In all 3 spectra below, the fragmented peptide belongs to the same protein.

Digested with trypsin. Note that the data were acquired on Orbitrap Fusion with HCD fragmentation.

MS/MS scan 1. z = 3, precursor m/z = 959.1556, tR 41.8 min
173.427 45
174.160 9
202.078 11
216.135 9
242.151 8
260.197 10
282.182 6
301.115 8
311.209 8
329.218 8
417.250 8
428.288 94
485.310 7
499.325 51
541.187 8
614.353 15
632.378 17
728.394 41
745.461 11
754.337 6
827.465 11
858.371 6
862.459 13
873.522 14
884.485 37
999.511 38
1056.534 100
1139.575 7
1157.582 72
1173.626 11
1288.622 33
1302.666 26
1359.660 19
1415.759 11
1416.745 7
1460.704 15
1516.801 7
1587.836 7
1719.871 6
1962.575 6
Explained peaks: 260.197 (y2 +LK), 499.325 (y5 +APA), 614.353 (y6 +D), 728.394 (y7 +N), 827.465 (y8 +V), 884.485 (y9 +G), 999.511 (y10 +D), 1056.534 (y11 +G), 1157.582 (y12 +T), 1288.622 (y13 +M), 1359.660 (y14 +A), 1460.704 (y15 +T), 216.135 (b2 +SK), 329.218 (b3 +I), 428.288 (b4 +V), 485.310 (b5 +G), 632.378 (b6 +F), 745.461 (b7 +L), 873.522 (b8 +Q), 1173.626 (b11 +GQD), 1302.666 (b12 +E), 1415.759 (b13 +I), 1516.801 (b14 +T), 1587.836 (b15 +A), 1139.575 (y12-H2O), 311.209 (b3-H2O), 242.151 (int. LQ), 282.182 (int. PAL), 301.115 (int. GQD), 417.250 (int. IVGF)
Best match: SKIVGFLQGQDEITAMTGDGVNDAPALK
Estimated confidence: 99%

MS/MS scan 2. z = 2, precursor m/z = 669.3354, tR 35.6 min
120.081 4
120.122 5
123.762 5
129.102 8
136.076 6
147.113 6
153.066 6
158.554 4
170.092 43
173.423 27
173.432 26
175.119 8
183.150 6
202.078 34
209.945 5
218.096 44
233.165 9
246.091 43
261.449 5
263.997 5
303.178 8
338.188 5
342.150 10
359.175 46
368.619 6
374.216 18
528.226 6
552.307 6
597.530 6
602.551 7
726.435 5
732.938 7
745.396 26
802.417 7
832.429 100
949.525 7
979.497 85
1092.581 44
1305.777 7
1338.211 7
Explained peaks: 175.119 (y1 +R), 303.178 (y3 +AG), 374.216 (y4 +A), 745.396 (y8), 832.429 (y9 +S), 979.497 (y10 +F), 1092.581 (y11 +L), 246.091 (b2 +NM), 359.175 (b3 +L), 342.150 (b3-NH3), 218.096 (a2), 120.081 (immonium F)
Best match: NMLFSGTNVAAGR
Estimated confidence: 99%

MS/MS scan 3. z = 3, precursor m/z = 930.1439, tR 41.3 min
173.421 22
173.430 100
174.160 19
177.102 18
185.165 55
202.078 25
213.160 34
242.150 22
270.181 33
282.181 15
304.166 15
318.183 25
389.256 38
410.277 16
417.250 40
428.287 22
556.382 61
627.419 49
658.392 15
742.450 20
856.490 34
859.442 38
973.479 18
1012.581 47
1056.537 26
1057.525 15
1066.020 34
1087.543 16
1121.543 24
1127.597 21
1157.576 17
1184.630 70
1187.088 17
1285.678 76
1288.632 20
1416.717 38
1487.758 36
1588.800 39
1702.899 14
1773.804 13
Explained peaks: 556.382 (y5), 627.419 (y6 +A), 742.450 (y7 +D), 856.490 (y8 +N), 1012.581 (y10 +GV), 1127.597 (y11 +D), 1184.630 (y12 +G), 1285.678 (y13 +T), 1416.717 (y14 +M), 1487.758 (y15 +A), 1588.800 (y16 +T), 973.479 (y19²⁺ +DEI), 1066.020 (y21²⁺ +GQ), 1288.632 (y25²⁺), 213.160 (b2 +IV), 270.181 (b3 +G), 417.250 (b4 +F), 658.392 (b6 +LQ), 1087.543 (b10), 1121.543 (y22-NH3²⁺), 185.165 (a2), 389.256 (a4), 242.150 (int. LQ), 282.181 (int. PAL), 304.166 (int. VGF), 318.183 (int. GFL), 410.277 (int. PALK)
Best match: IVGFLQGQDEITAMTGDGVNDAPALKK
Estimated confidence: 99%

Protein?
Calcium-transporting ATPase (atp2a1l, A0A1S3NFL1, Salmo salar).

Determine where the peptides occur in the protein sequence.
NMLFSGTNVAAGR (206-218), SKIVGFLQGQDEITAMTGDGVNDAPALK (683-710), IVGFLQGQDEITAMTGDGVNDAPALKK (685-711).

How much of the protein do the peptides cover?
The peptides include 42 of the 993 residues of the protein (4%).